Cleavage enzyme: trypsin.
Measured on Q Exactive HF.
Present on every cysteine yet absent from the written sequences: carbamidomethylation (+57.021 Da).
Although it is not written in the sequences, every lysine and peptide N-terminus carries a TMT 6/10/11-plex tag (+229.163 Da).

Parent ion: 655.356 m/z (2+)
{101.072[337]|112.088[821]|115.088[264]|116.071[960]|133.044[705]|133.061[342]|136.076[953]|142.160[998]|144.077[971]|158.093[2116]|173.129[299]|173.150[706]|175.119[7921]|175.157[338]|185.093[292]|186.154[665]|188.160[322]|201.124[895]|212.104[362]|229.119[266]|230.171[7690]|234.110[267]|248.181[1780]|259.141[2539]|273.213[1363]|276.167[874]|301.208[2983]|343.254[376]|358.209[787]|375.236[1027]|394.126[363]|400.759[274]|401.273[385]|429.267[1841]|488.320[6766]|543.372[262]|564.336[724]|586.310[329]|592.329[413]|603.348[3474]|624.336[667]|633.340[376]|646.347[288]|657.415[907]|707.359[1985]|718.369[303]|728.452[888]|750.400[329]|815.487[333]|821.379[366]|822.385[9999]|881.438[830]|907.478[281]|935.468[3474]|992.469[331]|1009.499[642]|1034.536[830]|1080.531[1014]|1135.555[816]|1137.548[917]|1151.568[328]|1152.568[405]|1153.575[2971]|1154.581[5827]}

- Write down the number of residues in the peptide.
  It has 9 residues.

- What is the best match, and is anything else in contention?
  AQYDDIVTR
Probability correct: 0.99
Other candidates: nothing close

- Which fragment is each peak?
  101.072 imm Q, 112.088 imm R-NH3, 136.076 imm Y, 158.093 y1-NH3+, 173.129 internal-VT-CO, 175.119 y1+, 201.124 internal-VT, 229.119 internal-DI, 230.171 whole tag, 259.141 y2-NH3+, 273.213 a1+, 276.167 y2+, 301.208 b1+, 358.209 y3-NH3+, 375.236 y3+, 394.126 internal-YDD, 401.273 a2+, 429.267 b2+, 488.320 y4+, 564.336 a3+, 592.329 b3+, 603.348 y5+, 646.347 precursor-H2O++, 707.359 b4+, 718.369 y6+, 822.385 b5+, 881.438 y7+, 907.478 a6+, 935.468 b6+, 992.469 y8-NH3+, 1009.499 y8+, 1034.536 b7+

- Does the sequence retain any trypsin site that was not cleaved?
  No.

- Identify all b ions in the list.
  b1, b2, b3, b4, b5, b6 and b7.

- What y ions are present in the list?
  y1, y2, y3, y4, y5, y6, y7 and y8.